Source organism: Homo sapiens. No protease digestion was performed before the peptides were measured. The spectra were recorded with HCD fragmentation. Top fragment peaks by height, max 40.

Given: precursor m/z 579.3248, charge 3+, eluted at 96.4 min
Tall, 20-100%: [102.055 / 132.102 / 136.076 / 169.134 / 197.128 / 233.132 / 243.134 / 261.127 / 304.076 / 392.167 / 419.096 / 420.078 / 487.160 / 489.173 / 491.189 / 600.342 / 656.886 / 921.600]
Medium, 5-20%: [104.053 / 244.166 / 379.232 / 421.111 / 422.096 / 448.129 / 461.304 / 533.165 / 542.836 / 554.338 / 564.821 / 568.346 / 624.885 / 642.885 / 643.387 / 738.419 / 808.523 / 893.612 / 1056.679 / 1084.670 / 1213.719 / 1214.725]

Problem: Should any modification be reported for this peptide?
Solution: Yes. To be listed: oxidation on M1.

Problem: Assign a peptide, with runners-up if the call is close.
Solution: M(ox)LMPKKNRIAIYEL
Certainty: secure

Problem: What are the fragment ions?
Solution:
136.08 imm(Y)
132.10 y1
233.13 a2
261.13 b2
243.13 y2-H2O
392.17 b3
197.13 b2-CH4SO
600.34 b10++
102.06 imm(E)
656.89 b11++
104.05 imm(M)
738.42 b12++
564.82 b9++

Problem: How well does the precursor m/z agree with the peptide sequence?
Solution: Theoretical m/z = 579.3248, thus error = +0.1 ppm.

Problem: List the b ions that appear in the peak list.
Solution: b2, b3, b9, b10, b11 and b12.

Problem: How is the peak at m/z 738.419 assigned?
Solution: m/z 738.419 is labelled b12++, which refers to the first 12 residues (MLMPKKNRIAIY), charge 2+.

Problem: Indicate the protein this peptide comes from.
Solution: Small ribosomal subunit protein eS10 (RPS10, P46783), residues 1 to 14.